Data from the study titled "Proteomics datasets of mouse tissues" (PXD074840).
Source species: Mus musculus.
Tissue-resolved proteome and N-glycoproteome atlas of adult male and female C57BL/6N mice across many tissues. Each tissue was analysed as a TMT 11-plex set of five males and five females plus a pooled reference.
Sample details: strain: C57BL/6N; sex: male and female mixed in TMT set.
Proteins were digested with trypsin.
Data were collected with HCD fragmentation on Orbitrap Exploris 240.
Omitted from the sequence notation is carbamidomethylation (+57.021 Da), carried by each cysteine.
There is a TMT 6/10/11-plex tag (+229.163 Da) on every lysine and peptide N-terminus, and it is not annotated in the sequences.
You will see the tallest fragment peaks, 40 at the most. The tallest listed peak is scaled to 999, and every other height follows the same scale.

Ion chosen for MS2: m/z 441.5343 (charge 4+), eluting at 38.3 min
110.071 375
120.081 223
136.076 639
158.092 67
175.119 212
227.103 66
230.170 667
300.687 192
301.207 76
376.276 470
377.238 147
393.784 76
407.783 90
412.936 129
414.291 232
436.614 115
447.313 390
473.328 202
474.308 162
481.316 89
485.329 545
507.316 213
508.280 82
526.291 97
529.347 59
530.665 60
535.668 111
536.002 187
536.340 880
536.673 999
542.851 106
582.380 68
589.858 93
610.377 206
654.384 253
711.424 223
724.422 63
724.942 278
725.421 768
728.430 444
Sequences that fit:
- RVDFSKVPK (highly likely)
Modified residues: only the fixed ones
Chemical formula: C73[13C]12H142N17[15N]3O19
Calculated mass: 1762.1074 Da
Precursor error: +0.4 ppm
Bonds covered: 3 of 8
Neutral mass: 1762.108 Da
Order taken from the database: R1-D3, F4-V7
Assignments:
120.08 imm. F
230.17 cleaved tag
300.69 b3(2+)
376.28 y1
473.33 y2
582.38 y6(2+)